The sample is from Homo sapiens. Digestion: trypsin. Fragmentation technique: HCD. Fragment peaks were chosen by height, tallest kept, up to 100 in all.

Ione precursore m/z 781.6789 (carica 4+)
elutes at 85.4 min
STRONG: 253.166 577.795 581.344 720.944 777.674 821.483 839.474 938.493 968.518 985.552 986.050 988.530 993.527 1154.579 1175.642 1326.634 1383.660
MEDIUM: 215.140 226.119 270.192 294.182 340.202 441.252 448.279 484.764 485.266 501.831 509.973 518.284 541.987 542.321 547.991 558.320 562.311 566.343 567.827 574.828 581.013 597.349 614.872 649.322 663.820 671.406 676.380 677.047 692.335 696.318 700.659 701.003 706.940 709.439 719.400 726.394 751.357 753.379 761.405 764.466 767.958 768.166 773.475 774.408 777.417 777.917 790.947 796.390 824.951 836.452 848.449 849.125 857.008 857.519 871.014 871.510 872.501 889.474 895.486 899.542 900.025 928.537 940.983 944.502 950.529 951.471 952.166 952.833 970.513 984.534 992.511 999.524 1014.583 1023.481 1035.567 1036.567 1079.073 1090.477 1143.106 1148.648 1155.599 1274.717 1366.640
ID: LRPVDQLRHLLVSNVGGDGEEIERFFK (confidence 90%)
Modifications: none
Calculated mass: 3122.6625 Da
Intensity explained: 53%
Protein match: Nuclear pore complex protein Nup155 (NUP155, O75694)
Organism: Homo sapiens
Neutral mass: 3122.686 Da
Order taken from the database: L1-R2, P3-D5, Q6-H9, G17-D18, F26-K27
What each peak is: b2-NH3 (253.166); b2 (270.192); y2 (294.182); y3 (441.252); y7 2+ (484.764); y7 2+ M+1 (485.266); b13 3+ (509.973); b14 3+ (547.991); b9 2+ (558.320); y9 2+ (577.795); b15 3+ (581.013); b5 (581.344); y4 (597.349); b10 2+ (614.872); y11 2+ (663.820); b11 2+ (671.406); b19 3+ (676.380); y12 2+ (692.335); b20 3+ (719.400); b12 2+ (720.944); y5 (726.394); b13 2+ (764.466); parent-NH3 4+ (777.417); parent-NH3 4+ M+1 (777.674); b14 2+ (821.483); y6 (839.474); y22 3+ (848.449); b15 2+ (871.014); b15 2+ M+1 (871.510); y25 3+ (952.166); y7 (968.518); b18 2+ (985.552); b18 2+ M+1 (986.050); b21 2+ (1143.106); y9 (1154.579); y11 (1326.634); y12-NH3 (1366.640); y12 (1383.660)